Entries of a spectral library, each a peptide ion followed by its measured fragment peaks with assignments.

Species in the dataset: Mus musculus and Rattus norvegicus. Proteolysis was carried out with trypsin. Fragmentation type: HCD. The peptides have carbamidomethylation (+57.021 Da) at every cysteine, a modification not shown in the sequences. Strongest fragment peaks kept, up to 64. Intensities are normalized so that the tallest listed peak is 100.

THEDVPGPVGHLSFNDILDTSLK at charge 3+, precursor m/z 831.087
101.071 [10%]
110.071 [51%] immonium H
120.081 [44%] immonium F
127.086 [9%]
129.102 [34%] y(1)-H2O+
130.086 [12%] y(1)-NH3+
136.075 [32%]
147.113 [19%] y(1)+
159.091 [19%]
167.092 [25%] int. GH-CO
169.133 [15%]
175.119 [19%]
183.149 [14%]
191.117 [16%]
195.087 [36%] int. GH
199.145 [11%]
211.118 [8%] a(2)+
211.142 [11%]
222.086 [15%]
226.119 [9%]
228.134 [16%]
239.113 [100%] b(2)+
260.197 [18%] y(2)+
272.168 [10%]
302.377 [61%]
347.230 [11%] y(3)+
368.156 [33%] b(3)+
448.276 [27%] y(4)+
475.263 [9%]
483.183 [41%] b(4)+
484.192 [11%] b(4)+ iso1
545.281 [16%] y(5)-H2O+
549.771 [18%]
554.256 [19%] a(5)+
563.301 [12%] y(5)+
563.763 [19%] b(11)++
564.245 [11%] b(5)-H2O+
582.252 [54%] b(5)+
591.290 [12%]
712.383 [10%]
748.354 [12%]
789.447 [14%]
810.443 [73%]
813.403 [11%]
852.387 [15%]
854.425 [11%]
877.407 [13%]
878.440 [10%]
943.492 [9%]
947.490 [20%]
955.501 [84%] y(18)++
961.421 [13%]
989.460 [13%] b(10)+
1005.036 [19%] y(19)++
1018.523 [14%] y(9)+
1053.548 [13%] y(20)-H2O++
1063.059 [10%]
1121.514 [11%]
1127.076 [15%] y(21)++
1166.605 [15%]
1252.634 [45%] y(11)+
1276.654 [15%]
1365.696 [17%] y(12)+
1726.197 [11%]
Posterior probability: 99%